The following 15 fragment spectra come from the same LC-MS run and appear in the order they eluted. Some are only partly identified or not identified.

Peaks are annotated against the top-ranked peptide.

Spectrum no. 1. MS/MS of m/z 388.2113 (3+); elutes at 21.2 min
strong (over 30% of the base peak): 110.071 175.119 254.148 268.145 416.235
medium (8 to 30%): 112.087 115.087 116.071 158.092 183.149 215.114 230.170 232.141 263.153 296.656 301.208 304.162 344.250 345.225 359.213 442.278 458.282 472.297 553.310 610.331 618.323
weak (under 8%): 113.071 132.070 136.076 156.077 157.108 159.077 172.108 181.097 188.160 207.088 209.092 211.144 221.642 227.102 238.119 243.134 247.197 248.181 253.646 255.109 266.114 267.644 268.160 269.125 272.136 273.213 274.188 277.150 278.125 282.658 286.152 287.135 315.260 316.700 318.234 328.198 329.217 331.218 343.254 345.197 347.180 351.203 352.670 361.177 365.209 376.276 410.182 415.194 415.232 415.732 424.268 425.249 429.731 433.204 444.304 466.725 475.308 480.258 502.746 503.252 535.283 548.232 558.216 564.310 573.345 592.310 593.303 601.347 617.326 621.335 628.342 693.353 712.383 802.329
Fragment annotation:
mz,ion
175.119,y1
232.141,y2
345.225,y3
442.278,y4
221.642,y4++
553.310,y5
610.331,y6
301.208,b1
416.235,b2
277.150,b3++
361.177,b5++
157.108,y1-H2O
158.092,y1-NH3
215.114,y2-NH3
328.198,y3-NH3
424.268,y4-H2O
425.249,y4-NH3
593.303,y6-NH3
535.283,b3-H2O
268.145,b3-H2O++
592.310,b4-H2O
296.656,b4-H2O++
273.213,a1
181.097,internal-E(-h2o)P-CO
183.149,internal-PI-CO
209.092,internal-E(-h2o)P
211.144,internal-PI
266.114,internal-GE(-h2o)P
110.071,immonium H
112.087,immonium R-NH3
230.170,intact tag
Top candidate: (tmt)-ADHGE(-h2o)PIGR
Est. probability: 70%
Runners-up: anything else (confidence 30%)

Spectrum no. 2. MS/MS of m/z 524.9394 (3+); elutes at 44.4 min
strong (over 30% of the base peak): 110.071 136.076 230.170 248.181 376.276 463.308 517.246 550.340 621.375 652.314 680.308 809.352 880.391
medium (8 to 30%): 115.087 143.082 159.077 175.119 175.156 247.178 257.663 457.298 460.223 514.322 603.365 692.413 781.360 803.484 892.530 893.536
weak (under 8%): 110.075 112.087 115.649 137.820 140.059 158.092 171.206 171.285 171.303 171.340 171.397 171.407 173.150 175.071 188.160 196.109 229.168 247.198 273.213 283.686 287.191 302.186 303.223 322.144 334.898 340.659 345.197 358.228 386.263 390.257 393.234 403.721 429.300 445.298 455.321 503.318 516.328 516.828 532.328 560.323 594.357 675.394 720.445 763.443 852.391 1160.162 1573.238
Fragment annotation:
mz,ion
376.276,y1
463.308,y2
550.340,y3
621.375,y4
692.413,y5
345.197,b1
460.223,b2
517.246,b3
680.308,b4
809.352,b5
880.391,b6
445.298,y2-H2O
532.328,y3-H2O
603.365,y4-H2O
302.186,y4-H2O++
675.394,y5-NH3
652.314,a4
781.360,a5
852.391,a6
115.087,internal-AA-CO
143.082,internal-AA
159.077,internal-AS
175.071,internal-SS
136.076,immonium Y
230.170,intact tag
Top candidate: (tmt)-DDGYEAAASSK(tmt) at M+1
Est. probability: 99%
PTMs: a TMT 6/10/11-plex tag on the N-terminus and a TMT 6/10/11-plex tag on K11
From protein: U4/U6.U5 tri-snRNP-associated protein 1 (SART1, O43290)
Species: Homo sapiens

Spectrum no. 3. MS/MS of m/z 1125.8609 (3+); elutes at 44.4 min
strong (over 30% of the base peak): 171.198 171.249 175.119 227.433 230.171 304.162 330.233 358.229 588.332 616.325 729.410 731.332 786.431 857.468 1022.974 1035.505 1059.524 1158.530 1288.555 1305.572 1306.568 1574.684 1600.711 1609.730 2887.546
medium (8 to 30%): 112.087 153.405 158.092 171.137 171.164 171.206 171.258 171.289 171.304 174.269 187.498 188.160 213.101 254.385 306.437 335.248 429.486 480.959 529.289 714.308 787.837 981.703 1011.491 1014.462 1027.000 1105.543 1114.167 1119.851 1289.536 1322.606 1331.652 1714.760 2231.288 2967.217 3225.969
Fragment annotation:
mz,ion
175.119,y1
304.162,y2
731.332,y6
1305.572,y12
1574.684,y15
787.837,y15++
1022.974,y19++
1158.530,y22++
358.229,b1
529.289,b3
616.325,b4
729.410,b5
786.431,b6
857.468,b7
1059.524,b9
1035.505,b19++
158.092,y1-NH3
714.308,y6-NH3
1014.462,y19-NH3++
1027.000,b19-NH3++
330.233,a1
588.332,a4
1119.851,precursor-NH3+++
112.087,immonium R-NH3
230.171,intact tag
1306.568,y12 isotope
Top candidate: (tmt)-QGNSLGASDGVDNTVRPGDQGSSSQPNSEER at M+1
Est. probability: 90%
PTMs: a TMT 6/10/11-plex tag on the N-terminus
From protein: Holliday junction recognition protein (HJURP, Q8NCD3)
Species: Homo sapiens

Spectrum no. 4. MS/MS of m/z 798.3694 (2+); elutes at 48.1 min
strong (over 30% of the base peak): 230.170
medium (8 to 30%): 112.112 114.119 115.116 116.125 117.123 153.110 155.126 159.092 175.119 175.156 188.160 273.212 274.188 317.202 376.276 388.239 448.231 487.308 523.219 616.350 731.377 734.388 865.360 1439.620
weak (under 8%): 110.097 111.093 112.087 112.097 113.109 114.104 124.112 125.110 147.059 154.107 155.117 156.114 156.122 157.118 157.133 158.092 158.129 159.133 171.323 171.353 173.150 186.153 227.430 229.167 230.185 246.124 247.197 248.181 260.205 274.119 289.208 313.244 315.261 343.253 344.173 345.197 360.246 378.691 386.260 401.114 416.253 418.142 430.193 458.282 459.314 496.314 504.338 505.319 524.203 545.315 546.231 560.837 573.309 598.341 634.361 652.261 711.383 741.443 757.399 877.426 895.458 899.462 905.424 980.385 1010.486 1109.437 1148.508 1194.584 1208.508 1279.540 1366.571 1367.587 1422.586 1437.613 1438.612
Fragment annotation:
mz,ion
175.119,y1
448.231,y3
865.360,y6
980.385,y7
1109.437,y8
1208.508,y9
1279.540,y10
317.202,b1
388.239,b2
487.308,b3
616.350,b4
731.377,b5
905.424,b6
1148.508,b8
158.092,y1-NH3
344.173,y2-NH3
546.231,y4-NH3
598.341,b4-H2O
289.208,a1
360.246,a2
459.314,a3
877.426,a6
418.142,internal-N[+0.9840]C[+71.0371]Q
112.087,immonium R-NH3
159.092,immonium W
230.170,intact tag
Top candidate: [+229.1629]-SAVEN[+0.9840]C[+71.0371]QDSWR
Est. probability: 90%
From protein: 6-phosphogluconate dehydrogenase, decarboxylating (PGD, P52209)
Species: Homo sapiens

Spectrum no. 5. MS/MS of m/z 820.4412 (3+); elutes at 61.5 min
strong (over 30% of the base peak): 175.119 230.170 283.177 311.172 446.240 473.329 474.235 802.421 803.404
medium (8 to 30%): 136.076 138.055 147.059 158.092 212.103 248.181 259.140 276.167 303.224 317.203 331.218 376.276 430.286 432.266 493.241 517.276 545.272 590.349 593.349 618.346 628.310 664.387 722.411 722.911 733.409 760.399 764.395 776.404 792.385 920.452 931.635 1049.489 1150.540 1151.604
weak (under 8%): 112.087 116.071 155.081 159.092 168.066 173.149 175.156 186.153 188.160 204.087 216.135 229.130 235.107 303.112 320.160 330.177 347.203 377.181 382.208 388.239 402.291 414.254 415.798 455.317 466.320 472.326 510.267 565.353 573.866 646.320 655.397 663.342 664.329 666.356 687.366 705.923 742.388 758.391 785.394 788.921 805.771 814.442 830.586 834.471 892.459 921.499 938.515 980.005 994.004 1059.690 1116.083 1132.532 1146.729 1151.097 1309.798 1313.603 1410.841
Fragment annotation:
mz,ion
376.276,y1
473.329,y2
830.586,y3
415.798,y3++
931.635,y4
466.320,y4++
1059.690,y5
1146.729,y6
573.866,y6++
1309.798,y7
655.397,y7++
1410.841,y8
705.923,y8++
834.471,y10++
921.499,y11++
331.218,b1
432.266,b2
618.346,b3
792.385,b4
920.452,b5
1049.489,b6
1150.540,b7
1313.603,b8
994.004,b12++
455.317,y2-H2O
565.353,y6-NH3++
414.254,b2-H2O
1132.532,b7-H2O
303.224,a1
590.349,a3
764.395,a4
892.459,a5
814.442,precursor-H2O+++
136.076,immonium Y
159.092,immonium W
230.170,intact tag
Top candidate: [+229.1629]-TTWC[+71.0371]QETYSQTK[+229.1629]PK[+229.1629]
Est. probability: 90%
From protein: MICOS complex subunit MIC26 (APOO, Q9BUR5)
Species: Homo sapiens

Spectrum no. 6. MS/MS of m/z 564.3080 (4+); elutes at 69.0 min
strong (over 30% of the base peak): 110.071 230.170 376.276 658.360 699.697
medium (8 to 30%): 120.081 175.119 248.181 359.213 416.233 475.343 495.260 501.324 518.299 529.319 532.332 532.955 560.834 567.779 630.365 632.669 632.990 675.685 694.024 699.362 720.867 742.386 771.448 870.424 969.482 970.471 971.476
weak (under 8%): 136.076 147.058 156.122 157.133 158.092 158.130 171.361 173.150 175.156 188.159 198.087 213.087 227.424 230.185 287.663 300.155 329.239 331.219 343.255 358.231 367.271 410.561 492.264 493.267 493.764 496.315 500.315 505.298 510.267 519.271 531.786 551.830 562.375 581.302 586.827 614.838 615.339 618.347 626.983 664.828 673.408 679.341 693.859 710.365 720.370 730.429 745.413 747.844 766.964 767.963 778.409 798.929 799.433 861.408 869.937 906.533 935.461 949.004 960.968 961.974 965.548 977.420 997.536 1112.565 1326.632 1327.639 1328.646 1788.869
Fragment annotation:
mz,ion
376.276,y1
367.271,y2++
496.315,y4++
560.834,y5++
618.347,y6++
693.859,y7++
742.386,y8++
495.260,y8+++
798.929,y9++
532.955,y9+++
632.669,y12+++
359.213,b1
416.233,b2
529.319,b3
658.360,b4
771.448,b5
551.830,y5-H2O++
331.219,a1
501.324,a3
630.365,a4
300.155,internal-GLE
230.170,intact tag
799.433,y9++ isotope
Top candidate: (tmt)-EGLELPEDEEEK(tmt)K(tmt) with a sodium ion in place of a proton (+21.982 Da); the site is not settled
Est. probability: 90%

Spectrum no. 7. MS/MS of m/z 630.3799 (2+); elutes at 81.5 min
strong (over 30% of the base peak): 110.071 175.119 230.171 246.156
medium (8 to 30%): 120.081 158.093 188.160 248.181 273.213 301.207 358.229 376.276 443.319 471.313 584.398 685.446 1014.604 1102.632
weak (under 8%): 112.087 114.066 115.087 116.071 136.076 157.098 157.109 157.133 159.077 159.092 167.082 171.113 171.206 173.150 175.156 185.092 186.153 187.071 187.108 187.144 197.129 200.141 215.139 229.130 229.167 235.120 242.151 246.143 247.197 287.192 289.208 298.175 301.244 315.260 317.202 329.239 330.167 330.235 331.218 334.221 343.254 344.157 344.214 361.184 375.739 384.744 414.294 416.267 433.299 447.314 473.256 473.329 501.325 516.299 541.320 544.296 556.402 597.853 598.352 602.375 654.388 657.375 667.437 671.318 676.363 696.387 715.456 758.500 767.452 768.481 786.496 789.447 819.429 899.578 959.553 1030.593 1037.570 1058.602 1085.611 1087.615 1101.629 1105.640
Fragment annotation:
mz,ion
175.119,y1
246.156,y2
361.184,y3
676.363,y6
789.447,y7
959.553,y9
301.207,b1
358.229,b2
471.313,b3
584.398,b4
685.446,b5
786.496,b6
899.578,b7
1014.604,b8
157.109,y1-H2O
158.093,y1-NH3
229.130,y2-NH3
344.157,y3-NH3
667.437,b5-H2O
768.481,b6-H2O
273.213,a1
330.235,a2
443.319,a3
556.402,a4
758.500,a6
159.077,internal-N(deam)A-CO
171.113,internal-GI
187.071,internal-N(deam)A
187.144,internal-LT-CO
197.129,internal-LT-H2O
215.139,internal-LT
330.167,internal-TLN(deam)
112.087,immonium R-NH3
230.171,intact tag
Top candidate: (tmt)-AGILTTLN(deam)AR
Est. probability: 99%
PTMs: a TMT 6/10/11-plex tag on the N-terminus and deamidation on N8
Precursor mass error: +0.4 ppm
From protein: DNA replication licensing factor MCM7 (MCM7, P33993)
Species: Homo sapiens

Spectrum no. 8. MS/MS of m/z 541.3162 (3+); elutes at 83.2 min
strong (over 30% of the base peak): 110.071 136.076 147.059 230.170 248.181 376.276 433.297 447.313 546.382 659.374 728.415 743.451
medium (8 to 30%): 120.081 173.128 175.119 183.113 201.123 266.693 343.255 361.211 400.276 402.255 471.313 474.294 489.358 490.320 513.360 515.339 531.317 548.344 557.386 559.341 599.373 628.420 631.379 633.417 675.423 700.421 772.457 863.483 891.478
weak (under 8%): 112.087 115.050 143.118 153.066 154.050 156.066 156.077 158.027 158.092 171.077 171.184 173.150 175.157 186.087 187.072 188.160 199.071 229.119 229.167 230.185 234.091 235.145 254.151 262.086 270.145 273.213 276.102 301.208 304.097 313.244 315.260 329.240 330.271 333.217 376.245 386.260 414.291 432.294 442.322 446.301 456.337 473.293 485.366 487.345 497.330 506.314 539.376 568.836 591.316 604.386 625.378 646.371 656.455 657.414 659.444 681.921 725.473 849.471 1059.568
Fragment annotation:
mz,ion
376.276,y1
447.313,y2
546.382,y3
675.423,y4
849.471,y5
361.211,b1
474.294,b2
531.317,b3
659.374,b4
772.457,b5
657.414,y4-H2O
333.217,a1
446.301,a2
631.379,a4
230.170,intact tag
Top candidate: [+229.1629]-MIGQIC[+71.0371]EVAK[+229.1629] at M+1
Est. probability: 90%
From protein: Tuberin (TSC2, P49815)
Species: Homo sapiens

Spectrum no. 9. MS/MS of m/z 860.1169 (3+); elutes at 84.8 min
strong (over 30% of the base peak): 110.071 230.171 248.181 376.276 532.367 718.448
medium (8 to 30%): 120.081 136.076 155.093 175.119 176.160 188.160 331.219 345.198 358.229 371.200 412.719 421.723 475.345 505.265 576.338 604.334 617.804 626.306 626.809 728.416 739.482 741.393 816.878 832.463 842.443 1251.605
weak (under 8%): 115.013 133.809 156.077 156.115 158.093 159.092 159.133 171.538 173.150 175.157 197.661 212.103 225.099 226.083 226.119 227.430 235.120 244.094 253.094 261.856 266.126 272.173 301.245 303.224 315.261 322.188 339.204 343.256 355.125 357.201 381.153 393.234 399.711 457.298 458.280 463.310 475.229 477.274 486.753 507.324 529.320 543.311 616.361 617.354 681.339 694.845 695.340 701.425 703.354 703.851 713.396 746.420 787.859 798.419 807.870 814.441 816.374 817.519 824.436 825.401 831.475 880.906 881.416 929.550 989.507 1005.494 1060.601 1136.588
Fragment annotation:
mz,ion
376.276,y1
475.345,y2
532.367,y3
718.448,y4
817.519,y5
1060.601,y7
331.219,b1
505.265,b2
604.334,b3
741.393,b4
371.200,b4++
842.443,b5
421.723,b5++
989.507,b6
1136.588,b7
1251.605,b8
626.306,b8++
816.374,b11++
701.425,y4-NH3
824.436,b5-H2O
412.719,b5-H2O++
807.870,b11-NH3++
303.224,a1
477.274,a2
576.338,a3
713.396,a4
814.441,a5
225.099,internal-DH-CO
244.094,internal-QD
253.094,internal-DH
266.126,internal-HQ
381.153,internal-DHQ
110.071,immonium H
120.081,immonium F
159.092,immonium W
230.171,intact tag
626.809,b8++ isotope
816.878,b11++ isotope
Top candidate: [+229.1629]-TC[+71.0371]VHTFFDHQDQVWGVK[+229.1629] at M+2
Est. probability: 85%
Runners-up: anything else (confidence 15%)
From protein: Superkiller complex protein 8 (SKIC8, Q9GZS3)
Species: Homo sapiens

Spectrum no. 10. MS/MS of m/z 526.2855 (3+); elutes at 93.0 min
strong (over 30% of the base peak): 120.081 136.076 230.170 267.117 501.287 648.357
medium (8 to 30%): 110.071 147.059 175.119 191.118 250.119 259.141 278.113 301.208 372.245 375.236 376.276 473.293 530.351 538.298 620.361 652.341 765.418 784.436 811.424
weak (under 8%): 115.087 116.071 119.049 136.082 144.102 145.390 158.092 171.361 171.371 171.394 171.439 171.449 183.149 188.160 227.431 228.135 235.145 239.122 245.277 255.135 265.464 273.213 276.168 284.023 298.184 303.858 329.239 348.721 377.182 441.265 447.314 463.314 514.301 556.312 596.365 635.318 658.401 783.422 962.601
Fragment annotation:
mz,ion
175.119,y1
276.168,y2
375.236,y3
538.298,y4
652.341,y5
301.208,b1
372.245,b2
501.287,b3
648.357,b4
811.424,b5
158.092,y1-NH3
259.141,y2-NH3
635.318,y5-NH3
273.213,a1
473.293,a3
620.361,a4
783.422,a5
228.135,internal-IN
250.119,internal-NY-CO
278.113,internal-NY
377.182,internal-NYV
120.081,immonium F
136.076,immonium Y
230.170,intact tag
Top candidate: (tmt)-AAEFYINYVTR at M+1
Est. probability: 99%
PTMs: a TMT 6/10/11-plex tag on the N-terminus
From protein: Integrator complex subunit 10 (INTS10, Q9NVR2)
Species: Homo sapiens

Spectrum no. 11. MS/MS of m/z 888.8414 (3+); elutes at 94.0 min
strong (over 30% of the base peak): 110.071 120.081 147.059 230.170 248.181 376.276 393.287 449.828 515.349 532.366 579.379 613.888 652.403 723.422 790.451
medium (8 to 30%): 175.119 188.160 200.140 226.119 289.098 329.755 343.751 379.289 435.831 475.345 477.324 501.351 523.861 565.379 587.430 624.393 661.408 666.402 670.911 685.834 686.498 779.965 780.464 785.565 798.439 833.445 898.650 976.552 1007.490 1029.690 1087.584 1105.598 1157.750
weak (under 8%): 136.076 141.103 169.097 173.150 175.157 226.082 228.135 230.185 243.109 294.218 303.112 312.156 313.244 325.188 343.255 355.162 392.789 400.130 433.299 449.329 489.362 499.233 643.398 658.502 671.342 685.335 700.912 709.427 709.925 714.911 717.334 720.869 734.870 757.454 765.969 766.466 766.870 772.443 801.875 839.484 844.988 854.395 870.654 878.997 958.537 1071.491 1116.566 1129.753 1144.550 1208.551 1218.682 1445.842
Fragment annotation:
mz,ion
376.276,y1
475.345,y2
532.366,y3
661.408,y4
790.451,y5
976.552,y7
1105.598,y8
1218.682,y9
587.430,b1
294.218,b1++
686.498,b2
343.751,b2++
785.565,b3
393.287,b3++
898.650,b4
449.828,b4++
1029.690,b5
515.349,b5++
1157.750,b6
579.379,b6++
666.402,b7++
1445.842,b8
723.422,b8++
779.965,b9++
643.398,y4-H2O
772.443,y5-H2O
958.537,y7-H2O
1087.584,y8-H2O
714.911,b8-NH3++
878.997,b11-H2O++
658.502,a2
870.654,a4
1129.753,a6
200.140,internal-NI-CO
228.135,internal-NI
289.098,internal-C[+71.0371]N
303.112,internal-QC[+71.0371]
230.170,intact tag
780.464,b9++ isotope
Top candidate: [+229.1629]-K[+229.1629]VVLMQC[+71.0371]NIESVEEGVK[+229.1629] at M+1
Est. probability: 90%
From protein: Nuclear receptor-binding protein (NRBP1, Q9UHY1)
Species: Homo sapiens

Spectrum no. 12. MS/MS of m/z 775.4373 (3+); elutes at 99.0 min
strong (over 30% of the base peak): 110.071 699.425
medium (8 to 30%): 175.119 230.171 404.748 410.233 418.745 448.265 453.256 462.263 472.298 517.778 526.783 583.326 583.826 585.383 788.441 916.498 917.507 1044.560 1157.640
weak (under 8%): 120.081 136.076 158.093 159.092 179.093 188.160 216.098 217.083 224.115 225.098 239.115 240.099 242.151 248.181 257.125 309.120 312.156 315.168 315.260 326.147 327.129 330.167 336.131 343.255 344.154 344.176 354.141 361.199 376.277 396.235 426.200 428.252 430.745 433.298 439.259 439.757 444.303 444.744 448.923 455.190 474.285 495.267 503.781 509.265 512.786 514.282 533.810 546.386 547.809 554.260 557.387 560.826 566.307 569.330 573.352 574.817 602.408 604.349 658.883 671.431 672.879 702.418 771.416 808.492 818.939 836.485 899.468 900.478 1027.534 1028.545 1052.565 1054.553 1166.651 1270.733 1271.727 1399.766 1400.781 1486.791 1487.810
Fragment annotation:
mz,ion
175.119,y1
361.199,y2
474.285,y3
573.352,y4
788.441,y6
916.498,y7
1044.560,y8
1157.640,y9
1270.733,y10
1399.766,y11
1486.791,y12
343.255,b1
472.298,b2
585.383,b3
699.425,b4
836.485,b5
418.745,b5++
462.263,b6++
1052.565,b7
526.783,b7++
583.326,b8++
158.093,y1-NH3
344.176,y2-NH3
771.416,y6-NH3
899.468,y7-NH3
1027.534,y8-NH3
410.233,b5-NH3++
453.256,b6-H2O++
517.778,b7-H2O++
574.817,b8-NH3++
315.260,a1
444.303,a2
557.387,a3
671.431,a4
808.492,a5
216.098,internal-QS
217.083,internal-SE
225.098,internal-HS
242.151,internal-IQ
257.125,internal-QQ
312.156,internal-SEL-H2O
315.168,internal-SQV
326.147,internal-QQS-H2O
330.167,internal-SEL
336.131,internal-HSE-H2O
344.154,internal-QQS
354.141,internal-HSE
428.252,internal-SQVL
110.071,immonium H
159.092,immonium W
230.171,intact tag
583.826,b8++ isotope
900.478,y7-NH3 isotope
917.507,y7 isotope
1028.545,y8-NH3 isotope
1271.727,y10 isotope
1400.781,y11 isotope
Top candidate: (tmt)-LELNHSELIQQSQVLWR at M+2
Est. probability: 99%
PTMs: a TMT 6/10/11-plex tag on the N-terminus
From protein: E3 ubiquitin-protein ligase TRIM68 (TRIM68, Q6AZZ1)
Species: Homo sapiens

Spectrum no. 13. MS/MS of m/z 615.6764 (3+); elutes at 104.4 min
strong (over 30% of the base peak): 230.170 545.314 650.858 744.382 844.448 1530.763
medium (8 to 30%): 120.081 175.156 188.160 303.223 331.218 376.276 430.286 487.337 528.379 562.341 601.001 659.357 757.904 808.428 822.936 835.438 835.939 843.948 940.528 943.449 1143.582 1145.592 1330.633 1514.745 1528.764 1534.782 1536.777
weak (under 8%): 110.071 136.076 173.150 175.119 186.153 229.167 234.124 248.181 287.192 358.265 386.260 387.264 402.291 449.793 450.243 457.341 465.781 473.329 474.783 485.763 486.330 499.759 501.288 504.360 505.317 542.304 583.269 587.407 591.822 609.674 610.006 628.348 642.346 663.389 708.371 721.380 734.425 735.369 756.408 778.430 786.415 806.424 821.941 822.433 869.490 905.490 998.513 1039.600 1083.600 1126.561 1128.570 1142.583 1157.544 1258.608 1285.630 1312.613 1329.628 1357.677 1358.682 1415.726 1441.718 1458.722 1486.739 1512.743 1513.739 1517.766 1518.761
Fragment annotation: none
Top candidate: no peptide assigned

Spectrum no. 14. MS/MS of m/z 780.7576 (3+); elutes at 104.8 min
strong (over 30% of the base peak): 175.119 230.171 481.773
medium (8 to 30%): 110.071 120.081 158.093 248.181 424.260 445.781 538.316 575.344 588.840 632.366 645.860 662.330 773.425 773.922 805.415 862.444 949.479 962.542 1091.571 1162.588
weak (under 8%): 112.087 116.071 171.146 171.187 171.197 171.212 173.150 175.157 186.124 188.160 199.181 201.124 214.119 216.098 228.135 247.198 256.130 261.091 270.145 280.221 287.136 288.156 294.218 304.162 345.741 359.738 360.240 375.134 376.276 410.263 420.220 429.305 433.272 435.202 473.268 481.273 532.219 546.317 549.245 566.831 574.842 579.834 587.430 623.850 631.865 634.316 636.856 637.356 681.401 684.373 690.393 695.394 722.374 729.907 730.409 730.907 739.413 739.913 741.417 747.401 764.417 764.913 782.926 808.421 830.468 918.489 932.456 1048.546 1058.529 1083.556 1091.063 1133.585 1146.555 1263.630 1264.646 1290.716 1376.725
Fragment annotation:
mz,ion
175.119,y1
304.162,y2
435.202,y3
549.245,y4
662.330,y5
862.444,y7
949.479,y8
1048.546,y9
1162.588,y10
1263.630,y11
1376.725,y12
587.430,b1
294.218,b1++
359.738,b2++
424.260,b3++
962.542,b4
481.773,b4++
538.316,b5++
588.840,b6++
1290.716,b7
645.860,b7++
695.394,b8++
158.093,y1-NH3
287.136,y2-NH3
532.219,y4-NH3
932.456,y8-NH3
579.834,b6-H2O++
636.856,b7-H2O++
729.907,b9-H2O++
773.425,b10-H2O++
186.124,internal-NV-CO
201.124,internal-SL
214.119,internal-NV
216.098,internal-TN
228.135,internal-LN
261.091,internal-ME
270.145,internal-SSL-H2O
288.156,internal-SSL
375.134,internal-NME
112.087,immonium R-NH3
230.171,intact tag
360.240,b2++ isotope
637.356,b7-H2O++ isotope
730.409,b9-H2O++ isotope
730.907,b9-H2O++ 2nd isotope
773.922,b10-H2O++ isotope
Top candidate: (tmt)-K(tmt)MEDLTNVSSLLNMER at M+2
Est. probability: 99%
PTMs: a TMT 6/10/11-plex tag on the N-terminus and a TMT 6/10/11-plex tag on K1
From protein: Centromere protein Q (CENPQ, Q7L2Z9)
Species: Homo sapiens

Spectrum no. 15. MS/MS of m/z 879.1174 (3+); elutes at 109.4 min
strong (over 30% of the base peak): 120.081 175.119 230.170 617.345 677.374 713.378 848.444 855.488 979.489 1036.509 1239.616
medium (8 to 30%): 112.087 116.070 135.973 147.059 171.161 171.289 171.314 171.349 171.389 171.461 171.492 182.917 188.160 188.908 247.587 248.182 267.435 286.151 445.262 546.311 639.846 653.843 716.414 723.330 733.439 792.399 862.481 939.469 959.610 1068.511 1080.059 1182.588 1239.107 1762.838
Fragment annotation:
mz,ion
175.119,y1
677.374,y5
792.399,y6
939.469,y7
1068.511,y8
1762.838,y13
445.262,b2
546.311,b3
617.345,b4
716.414,b5
653.843,b9++
848.444,b12++
979.489,b14++
1036.509,b15++
286.151,y2-NH3
855.488,b6-NH3
112.087,immonium R-NH3
120.081,immonium F
230.170,intact tag
Top candidate: [+229.1629]-TNTAVRPYC[+71.0371]FIEFDNFIQR at M+1
Est. probability: 90%
From protein: Vesicle-trafficking protein SEC22a (SEC22A, Q96IW7)
Species: Homo sapiens

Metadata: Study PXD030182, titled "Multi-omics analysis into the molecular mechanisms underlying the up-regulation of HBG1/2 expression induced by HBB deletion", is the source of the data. Species of origin: Homo sapiens. Sample details: strain: HUDEP2; material: cells; mixed conditions: wild type and HBB knockout. The enzyme used for digestion was trypsin. Mass spectrometer LTQ Orbitrap, fragmentation HCD.